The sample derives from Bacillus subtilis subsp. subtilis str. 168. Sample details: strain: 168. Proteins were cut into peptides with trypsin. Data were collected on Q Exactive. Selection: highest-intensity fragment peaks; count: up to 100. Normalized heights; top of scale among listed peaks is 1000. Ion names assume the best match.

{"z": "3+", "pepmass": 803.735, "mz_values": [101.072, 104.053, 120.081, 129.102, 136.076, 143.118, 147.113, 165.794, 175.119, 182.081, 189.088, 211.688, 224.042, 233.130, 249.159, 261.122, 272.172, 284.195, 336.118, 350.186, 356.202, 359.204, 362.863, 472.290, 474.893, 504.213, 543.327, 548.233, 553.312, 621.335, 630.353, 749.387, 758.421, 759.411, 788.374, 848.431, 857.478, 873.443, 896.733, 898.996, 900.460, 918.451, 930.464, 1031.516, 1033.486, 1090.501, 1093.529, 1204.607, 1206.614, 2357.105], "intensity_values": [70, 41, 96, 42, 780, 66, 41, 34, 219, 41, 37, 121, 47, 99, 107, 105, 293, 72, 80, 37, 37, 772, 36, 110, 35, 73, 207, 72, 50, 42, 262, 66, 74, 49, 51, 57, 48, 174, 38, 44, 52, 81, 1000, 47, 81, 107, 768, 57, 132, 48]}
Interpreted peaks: 101.072 -> Imm-Q | 136.076 -> Imm-Y | 175.119 -> y1 | 233.130 -> internal-PY-CO | 261.122 -> internal-PY | 272.172 -> y2 | 284.195 -> internal-LLG | 336.118 -> internal-YGD | 359.204 -> y3 | 472.290 -> y4 | 504.213 -> b5 | 543.327 -> y5 | 548.233 -> internal-PYATD | 630.353 -> y6 | 758.421 -> y7 | 873.443 -> y8 | 930.464 -> y9 | 1033.486 -> b10 | 1090.501 -> b11 | 1093.529 -> y10 | 1206.614 -> y11
Rank 1: GDPYATDSLLGLLYGDQSAISPR (99%)
PTMs: none; Formula: C106H165N27O37; Backbone bonds with an ion: 14 of 22; Protein match: Aspartokinase 1 (dapG, Q04795); Residues: 47-69; Observed mass: 2408.183 Da